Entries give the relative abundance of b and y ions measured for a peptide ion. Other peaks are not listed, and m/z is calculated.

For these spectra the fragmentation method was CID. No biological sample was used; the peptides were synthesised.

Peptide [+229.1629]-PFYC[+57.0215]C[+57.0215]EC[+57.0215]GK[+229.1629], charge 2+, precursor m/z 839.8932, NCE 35
327.223 3 b(1)
361.689 1 y(4)²⁺
376.276 29 y(1)
433.297 25 y(2)
441.704 3 y(5)²⁺
474.291 49 b(2)
521.719 10 y(6)²⁺
593.328 47 y(3)
603.251 4 y(7)²⁺
637.355 42 b(3)
676.785 100 y(8)²⁺
722.370 42 y(4)
797.385 63 b(4)
882.401 42 y(5)
957.416 18 b(5)
1042.432 85 y(6)
1086.459 39 b(6)
1205.495 63 y(7)
1246.489 15 b(7)
1303.511 11 b(8)
1352.563 14 y(8)

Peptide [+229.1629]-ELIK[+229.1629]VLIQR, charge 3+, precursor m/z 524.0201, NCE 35
175.119 15 y(1)
303.178 3 y(2)
359.213 14 b(1)
416.262 4 y(3)
472.297 100 b(2)
493.340 9 y(6)²⁺
529.346 5 y(4)
549.882 14 y(7)²⁺
577.899 72 b(6)²⁺
585.381 8 b(3)
606.424 21 y(8)²⁺
628.414 8 y(5)
634.441 43 b(7)²⁺
698.471 52 b(8)²⁺

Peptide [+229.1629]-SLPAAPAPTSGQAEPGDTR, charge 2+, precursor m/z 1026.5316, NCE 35
317.202 18 b(1)
391.194 1 y(3)
430.286 49 b(2)
465.717 1 y(9)²⁺
509.233 1 y(10)²⁺
527.339 4 b(3)
545.268 41 y(5)
598.376 42 b(4)
608.284 3 y(12)²⁺
669.413 60 b(5)
674.310 4 y(6)
692.329 5 y(14)²⁺
745.348 5 y(7)
766.466 2 b(6)
811.892 11 y(17)²⁺
837.503 25 b(7)
868.434 4 y(18)²⁺
873.406 2 y(8)
930.428 8 y(9)
1017.460 7 y(10)
1035.604 2 b(9)
1118.507 2 y(11)
1122.636 3 b(10)
1179.657 5 b(11)
1215.560 33 y(12)
1286.597 5 y(13)
1307.716 4 b(12)
1378.753 5 b(13)
1383.650 100 y(14)
1454.687 16 y(15)
1507.795 43 b(14)
1525.724 5 y(16)
1604.848 2 b(15)
1622.777 64 y(17)
1735.861 4 y(18)
1776.897 53 b(17)
1877.944 2 b(18)

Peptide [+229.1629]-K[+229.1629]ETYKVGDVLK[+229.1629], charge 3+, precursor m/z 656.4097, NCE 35
294.718 8 y(3)²⁺
376.276 43 y(1)
430.276 2 y(6)²⁺
489.360 74 y(2)
490.794 21 b(4)²⁺
494.324 23 y(7)²⁺
575.855 44 y(8)²⁺
587.428 9 b(1)
588.428 54 y(3)
604.376 13 b(6)²⁺
626.379 19 y(9)²⁺
690.400 88 b(8)²⁺
690.900 100 y(10)²⁺
716.471 2 b(2)
739.935 71 b(9)²⁺
796.477 31 b(10)²⁺
817.518 3 b(3)
1150.703 2 y(8)
1379.793 3 b(8)
1380.794 2 y(10)
1478.862 1 b(9)

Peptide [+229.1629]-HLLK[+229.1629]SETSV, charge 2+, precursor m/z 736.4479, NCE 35
367.229 29 b(1)
475.831 40 b(4)²⁺
480.313 28 b(2)
519.347 16 b(5)²⁺
522.241 2 y(5)
583.869 100 b(6)²⁺
593.397 21 b(3)
634.392 59 b(7)²⁺
677.908 39 b(8)²⁺
879.498 30 y(6)
950.655 2 b(4)
992.583 44 y(7)
1105.667 46 y(8)
1166.730 1 b(6)

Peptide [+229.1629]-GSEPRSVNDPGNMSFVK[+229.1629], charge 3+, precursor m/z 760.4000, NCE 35
374.224 1 b(2)
376.276 3 y(1)
378.714 1 b(5)²⁺
475.344 4 y(2)
503.266 15 b(3)
528.785 1 b(8)²⁺
586.299 100 b(9)²⁺
622.413 2 y(3)
669.340 10 y(10)²⁺
709.445 4 y(4)
720.357 2 b(12)²⁺
785.878 1 b(13)²⁺
829.394 1 b(14)²⁺
840.485 1 y(5)
888.967 14 y(14)²⁺
952.462 2 b(16)²⁺
953.488 1 y(15)²⁺
954.528 1 y(6)
1108.602 38 y(8)
1171.590 3 b(9)

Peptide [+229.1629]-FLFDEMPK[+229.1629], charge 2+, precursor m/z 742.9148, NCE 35
376.276 23 y(1)
377.239 42 b(1)
473.328 100 y(2)
490.323 34 b(2)
498.257 1 y(6)²⁺
554.799 2 y(7)²⁺
604.369 29 y(3)
637.391 30 b(3)
733.412 85 y(4)
752.418 94 b(4)
848.439 24 y(5)
881.461 52 b(5)
995.507 35 y(6)
1012.501 45 b(6)
1108.591 26 y(7)
1109.554 16 b(7)

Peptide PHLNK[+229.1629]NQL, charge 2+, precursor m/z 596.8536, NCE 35
235.119 39 b(2)
260.160 2 y(2)
348.203 7 b(3)
374.203 2 y(3)
410.256 10 b(5)²⁺
462.246 8 b(4)
467.277 13 b(6)²⁺
479.798 3 y(6)²⁺
531.306 100 b(7)²⁺
548.327 48 y(7)²⁺
731.461 9 y(4)
819.504 7 b(5)
845.504 36 y(5)
933.547 3 b(6)
958.588 47 y(6)

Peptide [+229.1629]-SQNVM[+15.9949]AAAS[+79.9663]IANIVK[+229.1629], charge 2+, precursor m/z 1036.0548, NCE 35
376.276 23 y(1)
445.261 4 b(2)
475.344 6 y(2)
527.299 1 y(7)²⁺
559.304 3 b(3)
588.428 5 y(3)
658.372 7 b(4)
702.471 5 y(4)
707.372 100 y(11)²⁺
756.907 2 y(12)²⁺
773.508 7 y(5)
805.408 4 b(5)
813.928 2 y(13)²⁺
876.445 5 b(6)
877.957 5 y(14)²⁺
886.592 9 y(6)
947.482 19 b(7)
1018.519 65 b(8)
1053.591 2 y(7)
1124.628 2 y(8)
1185.517 2 b(9)
1195.665 2 y(9)
1266.702 2 y(10)
1298.601 2 b(10)
1369.638 3 b(11)
1413.737 2 y(11)
1483.681 2 b(12)
1596.765 2 b(13)
1695.834 3 b(14)

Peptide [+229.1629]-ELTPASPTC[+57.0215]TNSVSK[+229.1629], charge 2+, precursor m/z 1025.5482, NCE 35
359.213 26 b(1)
376.276 53 y(1)
463.308 17 y(2)
472.297 29 b(2)
562.376 7 y(3)
563.292 1 y(8)²⁺
573.345 63 b(3)
611.819 3 y(9)²⁺
649.408 9 y(4)
655.335 2 y(10)²⁺
670.397 2 b(4)
690.853 2 y(11)²⁺
739.380 22 y(12)²⁺
741.434 19 b(5)
763.451 6 y(5)
789.903 7 y(13)²⁺
828.466 31 b(6)
846.445 3 y(14)²⁺
864.499 13 y(6)
925.519 4 b(7)
1125.577 3 y(8)
1186.598 2 b(9)
1222.630 49 y(9)
1287.645 3 b(10)
1309.662 24 y(10)
1380.699 4 y(11)
1401.688 8 b(11)
1477.752 100 y(12)
1488.720 4 b(12)
1578.799 16 y(13)
1587.789 7 b(13)
1674.821 46 b(14)
1691.884 8 y(14)